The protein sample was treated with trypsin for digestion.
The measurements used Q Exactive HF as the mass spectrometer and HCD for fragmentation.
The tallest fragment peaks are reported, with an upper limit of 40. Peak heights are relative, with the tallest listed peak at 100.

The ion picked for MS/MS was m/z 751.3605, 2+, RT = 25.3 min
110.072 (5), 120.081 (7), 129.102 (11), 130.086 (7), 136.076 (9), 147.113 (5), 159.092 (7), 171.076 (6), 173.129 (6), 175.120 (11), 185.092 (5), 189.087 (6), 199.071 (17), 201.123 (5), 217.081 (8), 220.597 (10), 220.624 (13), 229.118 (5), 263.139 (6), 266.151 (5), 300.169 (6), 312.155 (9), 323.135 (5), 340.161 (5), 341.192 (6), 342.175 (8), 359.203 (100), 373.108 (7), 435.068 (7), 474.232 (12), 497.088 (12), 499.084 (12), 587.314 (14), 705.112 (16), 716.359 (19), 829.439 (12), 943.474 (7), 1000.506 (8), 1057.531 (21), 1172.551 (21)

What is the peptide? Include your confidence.
ESLDGGNLELDPSR - near certain, 99%

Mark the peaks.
{"SL-CO internal": 173.129, "y1": 175.120, "PS internal": 185.092, "a2": 189.087, "b2-H2O": 199.071, "SL internal": 201.123, "b2": 217.081, "LD internal": 229.118, "b3-H2O": 312.155, "y3-H2O": 341.192, "y3-NH3": 342.175, "y3": 359.203, "y4": 474.232, "y5": 587.314, "y6": 716.359, "y7": 829.439, "y8": 943.474, "y9": 1000.506, "y10": 1057.531, "y11": 1172.551}

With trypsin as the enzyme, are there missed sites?
Zero missed sites.